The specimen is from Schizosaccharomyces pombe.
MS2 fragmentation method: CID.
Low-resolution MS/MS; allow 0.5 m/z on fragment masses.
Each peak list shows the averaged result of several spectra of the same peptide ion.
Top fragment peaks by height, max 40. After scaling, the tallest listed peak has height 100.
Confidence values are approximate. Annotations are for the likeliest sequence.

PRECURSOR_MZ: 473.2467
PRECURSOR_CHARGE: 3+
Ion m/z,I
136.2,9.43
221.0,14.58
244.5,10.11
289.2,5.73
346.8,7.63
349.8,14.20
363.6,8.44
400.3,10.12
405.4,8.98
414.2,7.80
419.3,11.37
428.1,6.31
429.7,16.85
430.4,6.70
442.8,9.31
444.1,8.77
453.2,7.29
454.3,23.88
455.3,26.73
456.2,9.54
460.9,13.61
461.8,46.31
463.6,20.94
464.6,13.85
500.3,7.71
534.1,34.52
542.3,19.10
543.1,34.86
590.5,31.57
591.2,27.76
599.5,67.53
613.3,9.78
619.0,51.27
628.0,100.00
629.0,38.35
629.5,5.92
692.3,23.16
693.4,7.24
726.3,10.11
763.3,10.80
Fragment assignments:
ion	m/z
y3 +MLR	419.3
y4 +D	534.1
y5 +G	591.2
y6 +T	692.3
y6++	346.8
y7 +A	763.3
y10++ +AHL	543.1
y11++ +I	599.5
y12++ +G	628.0
b2 +YG	221.0
b5 +IAH	542.3
b7 +LA	726.3
b7++	363.6
b8++ +T	414.2
b9++ +G	442.8
b10++ +D	500.3
y8-H2O++	429.7
b12-H2O++	613.3
y6 M+1	693.4
Proposed peptides: {"YGIAHLATGDMLR": "very strong"}
Calculated mass: 1416.7184 Da | Share of listed intensity explained: 54% | Bond coverage: 9 of 12 | Source protein: Adenylate kinase (adk1, P33075) | Protein positions: 27-39